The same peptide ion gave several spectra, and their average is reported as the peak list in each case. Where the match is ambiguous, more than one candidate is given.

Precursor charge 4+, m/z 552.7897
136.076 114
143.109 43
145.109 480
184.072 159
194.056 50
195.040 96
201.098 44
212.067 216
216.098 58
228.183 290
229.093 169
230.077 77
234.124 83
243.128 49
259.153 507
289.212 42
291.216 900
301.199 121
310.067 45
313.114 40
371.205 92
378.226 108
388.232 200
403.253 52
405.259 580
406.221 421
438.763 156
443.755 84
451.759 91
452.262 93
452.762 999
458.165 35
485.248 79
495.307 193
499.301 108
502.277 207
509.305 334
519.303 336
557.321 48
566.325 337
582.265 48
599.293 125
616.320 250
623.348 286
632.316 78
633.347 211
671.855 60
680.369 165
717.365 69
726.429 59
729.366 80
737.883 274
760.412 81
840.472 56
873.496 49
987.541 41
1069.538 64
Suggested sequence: [+144.1021]-NFPEK[+144.1021]INNNDTNNNK[+144.1021]
Probability correct: 99%
Lower-ranked matches: none close
PTMs: an iTRAQ 4-plex tag on the N-terminus, an iTRAQ 4-plex tag on K5 and an iTRAQ 4-plex tag on K15
Elemental formula: C85[13C]9H150N27[15N]3O31
Calculated mass: 2207.1296 Da
Bonds covered: 13 of 14
Order not fixed by the main ion series: P3-E4
Assigned peaks: {"452.762": "b(5)++", "291.216": "y(1)", "405.259": "y(2)", "259.153": "b(1)", "145.109": "tag ion", "406.221": "b(2)", "566.325": "b(7)++", "519.303": "y(3)", "509.305": "b(6)++", "623.348": "b(8)++", "737.883": "b(10)++", "616.320": "y(4)-NH3", "633.347": "y(4)", "502.277": "y(3)-NH3", "388.232": "y(2)-NH3", "229.093": "int. NN", "680.369": "b(9)++", "378.226": "a(2)", "499.301": "int. PEK[+144.1021]", "443.755": "b(5)-H2O++", "729.366": "b(10)-NH3++", "632.316": "b(4)", "230.077": "int. ND", "717.365": "y(5)-NH3", "671.855": "b(9)-NH3++", "726.429": "int. PEK[+144.1021]IN", "216.098": "int. TN", "840.472": "int. PEK[+144.1021]INN", "557.321": "b(7)-H2O++", "201.098": "int. NN-CO", "458.165": "int. NNND"}

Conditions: This one is from Plasmodium falciparum. Fragmentation by HCD.